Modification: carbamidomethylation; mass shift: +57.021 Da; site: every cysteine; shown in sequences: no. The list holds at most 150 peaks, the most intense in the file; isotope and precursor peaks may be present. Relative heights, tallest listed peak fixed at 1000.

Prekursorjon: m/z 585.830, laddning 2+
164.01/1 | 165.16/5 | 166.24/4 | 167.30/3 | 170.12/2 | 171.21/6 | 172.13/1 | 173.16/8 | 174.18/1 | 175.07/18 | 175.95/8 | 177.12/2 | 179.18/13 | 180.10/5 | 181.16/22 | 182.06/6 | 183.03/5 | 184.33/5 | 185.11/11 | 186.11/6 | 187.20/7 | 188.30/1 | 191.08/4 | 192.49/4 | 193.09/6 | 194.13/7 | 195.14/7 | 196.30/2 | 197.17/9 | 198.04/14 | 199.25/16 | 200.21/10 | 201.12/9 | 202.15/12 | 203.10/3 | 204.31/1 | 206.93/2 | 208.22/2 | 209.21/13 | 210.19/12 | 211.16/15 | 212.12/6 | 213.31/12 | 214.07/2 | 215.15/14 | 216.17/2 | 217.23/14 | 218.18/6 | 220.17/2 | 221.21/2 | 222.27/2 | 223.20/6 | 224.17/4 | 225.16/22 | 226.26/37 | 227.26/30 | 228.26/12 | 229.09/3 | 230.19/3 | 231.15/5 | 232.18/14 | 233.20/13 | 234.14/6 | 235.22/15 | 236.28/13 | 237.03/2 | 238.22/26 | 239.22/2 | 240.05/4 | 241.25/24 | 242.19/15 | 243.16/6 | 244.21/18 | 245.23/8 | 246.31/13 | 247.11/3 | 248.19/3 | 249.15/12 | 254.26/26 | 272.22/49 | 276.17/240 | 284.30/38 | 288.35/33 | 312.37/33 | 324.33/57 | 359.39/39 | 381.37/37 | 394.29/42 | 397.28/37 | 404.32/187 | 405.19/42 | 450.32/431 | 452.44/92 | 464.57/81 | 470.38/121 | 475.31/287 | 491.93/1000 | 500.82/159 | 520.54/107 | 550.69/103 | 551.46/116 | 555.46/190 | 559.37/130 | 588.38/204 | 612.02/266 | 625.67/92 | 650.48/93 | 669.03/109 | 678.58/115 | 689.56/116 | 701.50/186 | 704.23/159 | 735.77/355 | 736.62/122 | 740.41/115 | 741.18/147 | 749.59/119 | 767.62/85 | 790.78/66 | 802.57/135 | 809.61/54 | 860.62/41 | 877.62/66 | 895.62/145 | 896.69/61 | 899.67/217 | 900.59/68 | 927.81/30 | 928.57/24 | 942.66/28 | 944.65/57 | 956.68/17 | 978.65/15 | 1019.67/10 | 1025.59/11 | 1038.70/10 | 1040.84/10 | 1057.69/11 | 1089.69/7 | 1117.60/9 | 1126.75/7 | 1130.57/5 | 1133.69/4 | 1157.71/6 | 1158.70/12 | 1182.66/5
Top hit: LGTPTLLAKPC
P(correct): 0.99
Not ruled out: none
Mods: only the fixed ones; Chemical formula: C52H91N13O15S; Monoisotopic mass: 1169.6478 Da; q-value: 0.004; Source protein: CUB domain-containing protein 1 (CDCP1, Q9H5V8); Location: 46-56; Neutral mass: 1169.645 Da; Cleavage: one end was not made by the enzyme; Order not fixed by the main ion series: L1-G2, P10-C11
What each peak is:
491.93 → y9-H2O²⁺
450.32 → y8²⁺
475.31 → y4
276.17 → y2
899.67 → y8
588.38 → y5
555.46 → a6
404.32 → y3
701.50 → y6
500.82 → y9²⁺
895.62 → b9
802.57 → y7
470.38 → b5
749.59 → b8-H2O
678.58 → b7-H2O
520.54 → y10-H2O²⁺
767.62 → b8
900.59 → y8 13C
877.62 → b9-H2O
896.69 → b9 13C
272.22 → b3
405.19 → y3 13C
254.26 → b3-H2O

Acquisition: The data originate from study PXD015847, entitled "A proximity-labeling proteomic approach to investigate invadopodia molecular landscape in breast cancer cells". Taxonomy: Homo sapiens. BioID proximity biotinylation was used to map the in-cell neighbours of the invadopodia protein Tks5 in MDA-MB-231 breast cancer cells seeded on gelatin. Biotinylated proteins captured from cells expressing full-length Tks5-BirA*, PX-domain-deleted Tks5-BirA* (short form, not localized to invadopodia) or BirA* alone were compared by label-free quantification, with biological duplicates each injected three times. The sample: strain: MDA-MB-231; material: cells; extract: avidin pulldown of biotinylated proteins. Enzyme used for proteolysis: trypsin. Data were collected on LTQ Orbitrap Velos. MS2 resolution: low (0.5 m/z tolerance).